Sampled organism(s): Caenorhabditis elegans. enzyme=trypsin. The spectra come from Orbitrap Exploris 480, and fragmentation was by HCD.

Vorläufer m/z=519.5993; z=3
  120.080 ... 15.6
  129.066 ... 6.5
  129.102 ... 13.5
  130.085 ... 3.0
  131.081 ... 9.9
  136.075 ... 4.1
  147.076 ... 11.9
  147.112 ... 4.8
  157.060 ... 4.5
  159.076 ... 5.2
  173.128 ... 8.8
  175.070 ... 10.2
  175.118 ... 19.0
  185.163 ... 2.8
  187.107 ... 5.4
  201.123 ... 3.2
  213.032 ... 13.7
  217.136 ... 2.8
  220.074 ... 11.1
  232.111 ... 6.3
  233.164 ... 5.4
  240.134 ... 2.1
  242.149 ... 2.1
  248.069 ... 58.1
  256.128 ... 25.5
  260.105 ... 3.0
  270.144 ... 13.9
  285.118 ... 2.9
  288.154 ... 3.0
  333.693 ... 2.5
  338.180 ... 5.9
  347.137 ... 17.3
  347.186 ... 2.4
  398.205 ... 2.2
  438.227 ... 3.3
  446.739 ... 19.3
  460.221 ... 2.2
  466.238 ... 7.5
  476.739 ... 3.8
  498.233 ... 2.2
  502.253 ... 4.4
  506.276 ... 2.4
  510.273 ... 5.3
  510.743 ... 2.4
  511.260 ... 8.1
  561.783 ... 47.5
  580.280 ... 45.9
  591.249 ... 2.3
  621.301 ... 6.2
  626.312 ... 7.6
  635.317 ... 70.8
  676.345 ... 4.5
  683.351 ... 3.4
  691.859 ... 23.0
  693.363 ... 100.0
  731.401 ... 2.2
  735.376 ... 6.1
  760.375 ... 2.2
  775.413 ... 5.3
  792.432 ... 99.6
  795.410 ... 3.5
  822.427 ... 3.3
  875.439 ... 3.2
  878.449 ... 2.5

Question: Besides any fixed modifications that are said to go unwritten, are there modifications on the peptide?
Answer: No, none.

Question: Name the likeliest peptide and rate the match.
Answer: SSLFTEPERPHTR [99%]

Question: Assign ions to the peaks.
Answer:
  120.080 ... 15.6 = immonium F
  129.066 ... 6.5 = n/a
  129.102 ... 13.5 = n/a
  130.085 ... 3.0 = n/a
  131.081 ... 9.9 = n/a
  136.075 ... 4.1 = n/a
  147.076 ... 11.9 = a2
  147.112 ... 4.8 = n/a
  157.060 ... 4.5 = b2-H2O
  159.076 ... 5.2 = n/a
  173.128 ... 8.8 = n/a
  175.070 ... 10.2 = b2
  175.118 ... 19.0 = y1
  185.163 ... 2.8 = n/a
  187.107 ... 5.4 = n/a
  201.123 ... 3.2 = n/a
  213.032 ... 13.7 = n/a
  217.136 ... 2.8 = n/a
  220.074 ... 11.1 = n/a
  232.111 ... 6.3 = n/a
  233.164 ... 5.4 = n/a
  240.134 ... 2.1 = n/a
  242.149 ... 2.1 = n/a
  248.069 ... 58.1 = n/a
  256.128 ... 25.5 = n/a
  260.105 ... 3.0 = n/a
  270.144 ... 13.9 = b3-H2O
  285.118 ... 2.9 = n/a
  288.154 ... 3.0 = b3
  333.693 ... 2.5 = y5(2+)
  338.180 ... 5.9 = n/a
  347.137 ... 17.3 = n/a
  347.186 ... 2.4 = n/a
  398.205 ... 2.2 = n/a
  438.227 ... 3.3 = y7-NH3(2+)
  446.739 ... 19.3 = y7(2+)
  460.221 ... 2.2 = n/a
  466.238 ... 7.5 = n/a
  476.739 ... 3.8 = n/a
  498.233 ... 2.2 = n/a
  502.253 ... 4.4 = y8-H2O(2+)
  506.276 ... 2.4 = n/a
  510.273 ... 5.3 = y4
  510.743 ... 2.4 = n/a
  511.260 ... 8.1 = y8(2+)
  561.783 ... 47.5 = y9(2+)
  580.280 ... 45.9 = n/a
  591.249 ... 2.3 = n/a
  621.301 ... 6.2 = n/a
  626.312 ... 7.6 = y10-H2O(2+)
  635.317 ... 70.8 = y10(2+)
  676.345 ... 4.5 = n/a
  683.351 ... 3.4 = y11-NH3(2+)
  691.859 ... 23.0 = y11(2+)
  693.363 ... 100.0 = n/a
  731.401 ... 2.2 = n/a
  735.376 ... 6.1 = y12(2+)
  760.375 ... 2.2 = n/a
  775.413 ... 5.3 = n/a
  792.432 ... 99.6 = n/a
  795.410 ... 3.5 = n/a
  822.427 ... 3.3 = n/a
  875.439 ... 3.2 = y7-NH3
  878.449 ... 2.5 = n/a